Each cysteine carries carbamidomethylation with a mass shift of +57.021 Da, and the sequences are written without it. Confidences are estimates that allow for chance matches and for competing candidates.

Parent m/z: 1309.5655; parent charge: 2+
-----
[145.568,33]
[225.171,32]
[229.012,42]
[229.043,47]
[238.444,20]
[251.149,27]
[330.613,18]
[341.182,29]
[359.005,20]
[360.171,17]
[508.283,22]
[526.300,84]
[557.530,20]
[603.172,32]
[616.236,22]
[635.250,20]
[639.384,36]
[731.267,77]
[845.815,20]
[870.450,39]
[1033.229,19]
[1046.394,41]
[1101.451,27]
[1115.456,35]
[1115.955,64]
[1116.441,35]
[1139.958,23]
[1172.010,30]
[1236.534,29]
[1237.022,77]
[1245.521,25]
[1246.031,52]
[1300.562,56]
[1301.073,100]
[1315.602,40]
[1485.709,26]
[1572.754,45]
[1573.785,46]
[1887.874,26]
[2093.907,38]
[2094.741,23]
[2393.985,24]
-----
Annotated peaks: y4 (526.300) | y5 (639.384) | y7 (870.450) | y11 (1315.602) | y13 (1485.709) | y14 (1572.754) | y16 (1887.874) | y21^2+ (1245.521) | b3 (341.182) | b5 (616.236) | b6 (731.267) | b8 (1046.394) | b19^2+ (1115.456) | b20^2+ (1172.010) | y4-H2O (508.283) | y21-NH3^2+ (1237.022) | precursor-H2O^2+ (1300.562) | precursor-NH3^2+ (1301.073) | internal LH (251.149) | internal PDCDD (603.172) | b19^2+ isotope (1115.955) | y21^2+ isotope (1246.031)
Proposed sequence: KPDCDDWESGLNAMECALHLEK (firm)
PTMs: only the fixed ones
Error: -3.2 ppm
Bonds covered: 12 of 21
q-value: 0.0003
Neutral mass: 2617.116 Da
Stretches of unproven order: P2-D3, C4-D5, W7-E8, G10-L11, N12-E15, C16-A17, E21-K22

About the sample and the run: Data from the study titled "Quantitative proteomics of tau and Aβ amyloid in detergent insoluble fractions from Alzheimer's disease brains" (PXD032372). Organism(s): Homo sapiens. Sample details: material: frontal cortex; clinical group: Alzheimer's disease. Enzyme: trypsin. The fragmentation method was HCD, and the measurements were made on Orbitrap Eclipse.